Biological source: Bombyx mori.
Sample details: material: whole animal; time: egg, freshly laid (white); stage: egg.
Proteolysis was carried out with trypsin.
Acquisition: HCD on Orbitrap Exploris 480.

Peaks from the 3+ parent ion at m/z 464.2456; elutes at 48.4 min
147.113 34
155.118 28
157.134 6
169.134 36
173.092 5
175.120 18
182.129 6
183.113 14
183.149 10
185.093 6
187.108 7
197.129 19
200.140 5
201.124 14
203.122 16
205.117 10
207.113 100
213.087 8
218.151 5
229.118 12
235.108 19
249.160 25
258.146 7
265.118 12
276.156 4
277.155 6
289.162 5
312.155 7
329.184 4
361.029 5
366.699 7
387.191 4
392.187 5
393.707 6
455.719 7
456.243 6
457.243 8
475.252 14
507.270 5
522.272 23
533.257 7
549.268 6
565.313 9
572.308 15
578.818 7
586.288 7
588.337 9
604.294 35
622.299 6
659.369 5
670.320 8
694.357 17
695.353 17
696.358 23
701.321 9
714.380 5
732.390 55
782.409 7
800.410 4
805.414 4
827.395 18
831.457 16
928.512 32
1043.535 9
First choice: AYIDPVKAEQEK
Conf.: very strong
Other contenders: none
Calculated mass: 1389.7140 Da
Error: +0.7 ppm
Explained intensity: 61%
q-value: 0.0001
Protein's organism: Bombyx mori
Precursor neutral mass: 1389.715 Da
Residues whose order the peaks leave open: A1-Y2, E9-Q10
Fragment ions:
  147.113 y(1)
  276.156 y(2)
  533.257 y(4)
  604.294 y(5)
  732.390 y(6)
  366.699 y(6)++
  831.457 y(7)
  928.512 y(8)
  1043.535 y(9)
  522.272 y(9)++
  578.818 y(10)++
  235.108 b(2)
  258.146 y(2)-H2O
  387.191 y(3)-NH3
  586.288 y(5)-H2O
  714.380 y(6)-H2O
  456.243 y(8)-NH3++
  207.113 a(2)
  169.134 int PV-CO
  185.093 int DP-CO
  197.129 int PV
  200.140 int KA
  201.124 int ID-CO
  213.087 int DP
  229.118 int ID
  249.160 int YI-CO
  277.155 int YI
  312.155 int DPV
  329.184 int KAE
  457.243 int KAEQ